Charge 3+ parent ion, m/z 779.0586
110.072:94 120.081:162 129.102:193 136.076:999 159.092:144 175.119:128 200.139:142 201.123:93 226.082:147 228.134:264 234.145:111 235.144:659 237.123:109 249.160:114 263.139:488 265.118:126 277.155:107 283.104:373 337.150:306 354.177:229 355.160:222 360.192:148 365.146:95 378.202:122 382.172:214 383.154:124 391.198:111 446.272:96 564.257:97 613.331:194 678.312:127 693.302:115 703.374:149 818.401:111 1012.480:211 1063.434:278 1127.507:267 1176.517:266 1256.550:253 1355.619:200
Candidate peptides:
  VYLTYLNIVEN[Deamidated]GHDQESAIR (high, 90%)
Elemental formula: C103H159N27O35; Error: +2.0 ppm; Share of listed intensity explained: 61%; Cleavages seen: 9 of 19; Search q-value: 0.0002; Order taken from the database: V1-Y2, L3-I8, G12-H13, Q15-E16, S17-I19
Assignments: 175.12 is y1, 446.27 is y4, 703.37 is y6, 818.40 is y7, 1012.48 is y9, 1127.51 is y10, 564.26 is y10²⁺, 1256.55 is y11, 1355.62 is y12, 678.31 is y12²⁺, 263.14 is b2, 235.14 is a2, 200.14 is internal LN-CO, 228.13 is internal LN, 237.12 is internal TY-CO, 249.16 is internal YL-CO, 265.12 is internal TY, 277.16 is internal YL, 360.19 is internal YLT-H2O, 378.20 is internal YLT, 391.20 is internal YLN, 110.07 is H immonium, 136.08 is Y immonium

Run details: The sample comes from Drosophila melanogaster. Digestion was done with trypsin. Instrument used: Q Exactive. Fragmentation used: HCD.